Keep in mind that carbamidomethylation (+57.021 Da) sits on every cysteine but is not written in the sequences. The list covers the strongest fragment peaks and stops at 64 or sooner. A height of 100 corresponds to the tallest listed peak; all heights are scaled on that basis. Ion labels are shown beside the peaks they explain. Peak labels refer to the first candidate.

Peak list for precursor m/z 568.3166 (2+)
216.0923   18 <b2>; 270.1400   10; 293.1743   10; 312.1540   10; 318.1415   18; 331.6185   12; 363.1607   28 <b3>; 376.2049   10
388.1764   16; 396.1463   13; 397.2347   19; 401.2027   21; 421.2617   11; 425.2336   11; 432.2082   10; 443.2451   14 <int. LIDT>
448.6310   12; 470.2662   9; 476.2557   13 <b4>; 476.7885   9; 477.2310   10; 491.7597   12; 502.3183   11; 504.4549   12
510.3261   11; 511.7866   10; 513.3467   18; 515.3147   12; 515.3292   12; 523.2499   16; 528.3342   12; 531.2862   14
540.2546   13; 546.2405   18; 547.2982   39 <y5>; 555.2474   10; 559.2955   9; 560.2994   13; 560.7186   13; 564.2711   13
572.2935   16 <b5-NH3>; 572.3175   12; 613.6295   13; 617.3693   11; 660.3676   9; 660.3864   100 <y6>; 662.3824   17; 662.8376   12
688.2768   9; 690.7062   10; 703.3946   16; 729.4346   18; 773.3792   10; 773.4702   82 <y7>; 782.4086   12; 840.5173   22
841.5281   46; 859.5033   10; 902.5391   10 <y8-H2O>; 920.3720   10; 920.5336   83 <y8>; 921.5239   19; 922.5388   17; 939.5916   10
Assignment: TNFLIDTIAK
Match confidence: high, 90%
Modifications: none; Calculated mass: 1134.6285 Da; Intensity explained: 36%; Order not shown by the fragments: T1-N2, D6-K10

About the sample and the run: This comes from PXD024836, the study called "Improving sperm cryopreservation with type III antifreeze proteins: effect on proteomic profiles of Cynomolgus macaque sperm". Sample details: organism: Macaca fascicularis; material: sperm. Protein digestion was performed with trypsin. Run on timsTOF Pro.